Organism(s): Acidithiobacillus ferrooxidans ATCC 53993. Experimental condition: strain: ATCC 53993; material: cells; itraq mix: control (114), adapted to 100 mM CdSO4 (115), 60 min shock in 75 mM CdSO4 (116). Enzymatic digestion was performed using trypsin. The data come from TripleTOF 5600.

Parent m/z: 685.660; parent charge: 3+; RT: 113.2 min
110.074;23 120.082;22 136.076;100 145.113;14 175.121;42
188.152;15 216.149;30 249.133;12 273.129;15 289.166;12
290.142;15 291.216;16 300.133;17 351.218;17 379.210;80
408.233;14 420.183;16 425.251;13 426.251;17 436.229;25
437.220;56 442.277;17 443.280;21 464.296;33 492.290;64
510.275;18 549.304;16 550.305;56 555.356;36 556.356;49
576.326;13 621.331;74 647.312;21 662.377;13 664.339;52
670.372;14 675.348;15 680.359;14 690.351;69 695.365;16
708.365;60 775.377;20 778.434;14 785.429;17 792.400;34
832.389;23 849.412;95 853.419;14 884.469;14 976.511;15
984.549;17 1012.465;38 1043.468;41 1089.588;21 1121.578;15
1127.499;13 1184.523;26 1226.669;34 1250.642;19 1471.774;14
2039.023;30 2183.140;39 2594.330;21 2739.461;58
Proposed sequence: (itraq4)-AYLESYGDYGQNLFDR
Probability: 0.99
Other candidates: none
Mods: an iTRAQ 4-plex tag on the N-terminus
Matched intensity: 60%
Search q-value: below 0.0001
Neutral mass: 2053.958 Da
Residues the ladder does not order: none
Fragment matches: 120.082 = immonium F; 136.076 = immonium Y; 175.121 = y(1); 188.152 = a(1); 216.149 = b(1); 290.142 = y(2); 351.218 = a(2); 379.210 = b(2); 420.183 = y(3)-17; 437.220 = y(3); 464.296 = a(3); 492.290 = b(3); 550.305 = y(4); 621.331 = b(4); 647.312 = y(5)-17; 664.339 = y(5); 690.351 = b(5)-18; 708.365 = b(5); 775.377 = y(6)-17; 792.400 = y(6); 832.389 = y(7)-17; 849.412 = y(7); 853.419 = b(6)-18; 1012.465 = y(8); 1043.468 = b(8); 1127.499 = y(9); 1184.523 = y(10)